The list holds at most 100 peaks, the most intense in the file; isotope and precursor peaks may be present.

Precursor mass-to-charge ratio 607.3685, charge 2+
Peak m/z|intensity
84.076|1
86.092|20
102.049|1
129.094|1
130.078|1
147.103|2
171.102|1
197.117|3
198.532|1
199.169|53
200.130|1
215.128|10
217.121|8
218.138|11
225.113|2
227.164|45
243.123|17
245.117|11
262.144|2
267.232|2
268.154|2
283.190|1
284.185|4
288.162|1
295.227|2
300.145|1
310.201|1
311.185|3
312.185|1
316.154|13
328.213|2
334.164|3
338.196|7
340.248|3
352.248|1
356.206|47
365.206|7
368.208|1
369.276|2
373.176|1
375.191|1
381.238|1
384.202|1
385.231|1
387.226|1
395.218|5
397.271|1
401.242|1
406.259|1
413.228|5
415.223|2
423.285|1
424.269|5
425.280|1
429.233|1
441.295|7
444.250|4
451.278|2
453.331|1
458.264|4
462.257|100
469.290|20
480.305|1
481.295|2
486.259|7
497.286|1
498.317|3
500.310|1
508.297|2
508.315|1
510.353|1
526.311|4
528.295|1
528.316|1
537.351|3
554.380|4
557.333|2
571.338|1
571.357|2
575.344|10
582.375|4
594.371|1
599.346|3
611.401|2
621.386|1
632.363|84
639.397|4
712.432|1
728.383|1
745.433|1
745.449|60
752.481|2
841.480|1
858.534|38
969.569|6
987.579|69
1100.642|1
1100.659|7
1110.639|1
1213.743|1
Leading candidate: LLELLGLPFAK 99%
Theoretical neutral mass: 1212.7482 Da | Matched intensity: 55% | Bonds covered: 8 of 10 | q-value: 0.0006 | Source protein: Large ribosomal subunit protein uL5 (rplE, P56033)
Ions assigned:
* 328.213 = a3
* 338.196 = b3-H2O
* 365.206 = y3
* 451.278 = b4-H2O
* 462.257 = y4
* 469.290 = b4
* 554.380 = a5
* 575.344 = y5
* 582.375 = b5
* 611.401 = a6
* 621.386 = b6-H2O
* 632.363 = y6
* 639.397 = b6
* 745.449 = y7
* 752.481 = b7
* 858.534 = y8
* 969.569 = y9-H2O
* 987.579 = y9
* 1100.659 = y10
* 1213.743 = precursor

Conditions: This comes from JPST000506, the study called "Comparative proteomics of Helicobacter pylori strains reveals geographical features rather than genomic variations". The sample was digested using trypsin.